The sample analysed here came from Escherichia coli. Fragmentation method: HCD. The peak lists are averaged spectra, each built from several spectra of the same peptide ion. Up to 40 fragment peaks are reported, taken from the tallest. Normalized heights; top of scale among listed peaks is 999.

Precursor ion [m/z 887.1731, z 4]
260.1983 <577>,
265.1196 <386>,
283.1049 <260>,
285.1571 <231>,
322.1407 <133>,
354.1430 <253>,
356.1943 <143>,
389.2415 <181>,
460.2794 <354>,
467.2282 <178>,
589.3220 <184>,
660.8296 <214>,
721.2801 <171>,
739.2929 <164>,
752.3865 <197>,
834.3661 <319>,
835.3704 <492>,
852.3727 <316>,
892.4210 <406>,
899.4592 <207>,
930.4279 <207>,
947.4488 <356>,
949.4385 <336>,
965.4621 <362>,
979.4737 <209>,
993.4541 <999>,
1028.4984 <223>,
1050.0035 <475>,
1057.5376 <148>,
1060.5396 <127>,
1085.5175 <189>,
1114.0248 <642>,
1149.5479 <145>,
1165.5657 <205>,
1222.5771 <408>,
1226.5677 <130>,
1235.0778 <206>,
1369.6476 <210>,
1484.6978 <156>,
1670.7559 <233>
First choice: TYGSNSELLLGNAGAISDLGENFGHEFYEAELK
Posterior probability: 99%
Mods: none; Calculated mass: 3544.6634 Da; Bond coverage: 16 of 32; Order taken from the database: T1-Y2, S4-E7, L10-S17, D18-N22, L32-K33
Fragment annotation: 260.1983 -> y2+, 265.1196 -> b2+, 285.1571 -> int(LGN), 322.1407 -> b3+, 356.1943 -> int(LGNA), 389.2415 -> y3+, 460.2794 -> y4+, 589.3220 -> y5+, 721.2801 -> b7-H2O+, 739.2929 -> b7+, 752.3865 -> y6+, 834.3661 -> b8-H2O+, 852.3727 -> b8+, 899.4592 -> y7+, 947.4488 -> b9-H2O+, 949.4385 -> y16++, 965.4621 -> b9+, 1028.4984 -> y8+, 1060.5396 -> b10-H2O+, 1165.5657 -> y9+, 1222.5771 -> y10+, 1369.6476 -> y11+